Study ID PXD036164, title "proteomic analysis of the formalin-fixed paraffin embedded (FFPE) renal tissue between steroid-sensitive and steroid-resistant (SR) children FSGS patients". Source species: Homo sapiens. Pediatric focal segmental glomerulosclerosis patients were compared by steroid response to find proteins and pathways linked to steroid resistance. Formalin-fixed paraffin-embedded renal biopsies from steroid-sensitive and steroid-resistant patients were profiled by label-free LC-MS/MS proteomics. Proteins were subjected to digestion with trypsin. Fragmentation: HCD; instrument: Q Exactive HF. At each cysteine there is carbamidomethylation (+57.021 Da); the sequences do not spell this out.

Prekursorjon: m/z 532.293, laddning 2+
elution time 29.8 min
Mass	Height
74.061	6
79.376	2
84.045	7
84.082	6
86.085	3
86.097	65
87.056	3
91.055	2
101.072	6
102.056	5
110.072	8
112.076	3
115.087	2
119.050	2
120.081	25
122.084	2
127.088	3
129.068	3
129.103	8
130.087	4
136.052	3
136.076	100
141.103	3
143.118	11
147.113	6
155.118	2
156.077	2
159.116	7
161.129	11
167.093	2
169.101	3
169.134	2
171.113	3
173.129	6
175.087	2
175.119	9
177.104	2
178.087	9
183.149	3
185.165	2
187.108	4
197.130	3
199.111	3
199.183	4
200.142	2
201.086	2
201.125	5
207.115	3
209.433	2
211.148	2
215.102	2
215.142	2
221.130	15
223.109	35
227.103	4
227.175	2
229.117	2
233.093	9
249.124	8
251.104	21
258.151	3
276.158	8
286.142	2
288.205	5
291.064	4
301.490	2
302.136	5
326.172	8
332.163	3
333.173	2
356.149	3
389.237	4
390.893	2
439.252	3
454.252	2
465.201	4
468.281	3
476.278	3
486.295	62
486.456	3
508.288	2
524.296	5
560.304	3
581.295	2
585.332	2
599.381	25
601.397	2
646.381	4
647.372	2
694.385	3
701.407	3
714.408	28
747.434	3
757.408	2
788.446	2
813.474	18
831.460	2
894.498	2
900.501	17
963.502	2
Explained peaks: no assignments
Possible sequences: not identified
Observed mass: 1062.571 Da